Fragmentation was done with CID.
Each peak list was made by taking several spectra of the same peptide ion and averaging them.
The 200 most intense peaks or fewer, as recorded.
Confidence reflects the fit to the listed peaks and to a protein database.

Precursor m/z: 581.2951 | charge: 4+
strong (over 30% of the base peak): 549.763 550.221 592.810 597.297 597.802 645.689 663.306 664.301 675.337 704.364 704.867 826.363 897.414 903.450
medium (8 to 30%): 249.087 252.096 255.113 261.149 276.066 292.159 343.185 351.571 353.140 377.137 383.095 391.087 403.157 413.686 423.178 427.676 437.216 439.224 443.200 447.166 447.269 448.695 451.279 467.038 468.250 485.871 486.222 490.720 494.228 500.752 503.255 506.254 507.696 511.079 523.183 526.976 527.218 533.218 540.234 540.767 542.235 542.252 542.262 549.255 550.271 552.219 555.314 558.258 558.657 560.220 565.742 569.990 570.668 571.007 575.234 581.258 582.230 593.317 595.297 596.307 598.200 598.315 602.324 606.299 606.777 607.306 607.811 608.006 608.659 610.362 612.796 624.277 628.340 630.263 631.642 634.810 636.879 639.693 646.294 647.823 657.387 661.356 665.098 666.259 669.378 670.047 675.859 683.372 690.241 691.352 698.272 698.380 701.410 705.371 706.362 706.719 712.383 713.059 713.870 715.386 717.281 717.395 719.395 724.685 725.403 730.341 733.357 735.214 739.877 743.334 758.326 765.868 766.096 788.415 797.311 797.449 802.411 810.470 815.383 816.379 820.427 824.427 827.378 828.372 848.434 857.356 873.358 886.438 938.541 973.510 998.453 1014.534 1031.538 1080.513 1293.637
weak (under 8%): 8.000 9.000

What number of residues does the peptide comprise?
Its length is 19 residues.

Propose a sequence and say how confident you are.
1) IISHPHYYSLLTAYLEC(cam)NK	secure, 99%

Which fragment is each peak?
261.149 y(2), 343.185 b(6)^2, 403.157 int LEC(cam), 413.686 y(6)^2, 490.720 y(8)-H2O^2, 506.254 b(8)^2, 540.767 b(9)-H2O^2, 549.763 b(9)^2, 550.221 y(4), 550.271 b(9)^2+i, 597.297 b(10)-H2O^2, 606.299 b(10)^2, 612.796 y(10)^2, 646.294 y(5)-NH3, 647.823 y(11)-NH3^2, 663.306 y(5), 664.301 y(5)+i, 704.364 b(12)-H2O^2, 704.867 b(12)-H2O^2+i, 705.371 b(12)-H2O^2+2i, 739.877 b(13)-H2O^2, 820.427 a(7), 826.363 y(6), 827.378 y(6)+i, 828.372 y(6)+2i, 848.434 b(7), 897.414 y(7), 998.453 y(8), 1080.513 b(9)-H2O, 1293.637 y(11)-H2O

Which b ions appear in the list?
b6, b7, b8, b9 and b10.

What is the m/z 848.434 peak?
mz=848.434; ion=b(7); description=the first 7 residues (IISHPHY), charge 1+

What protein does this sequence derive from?
Homeotic protein knotted-1 (KN-1, P24345), residues 108 to 126.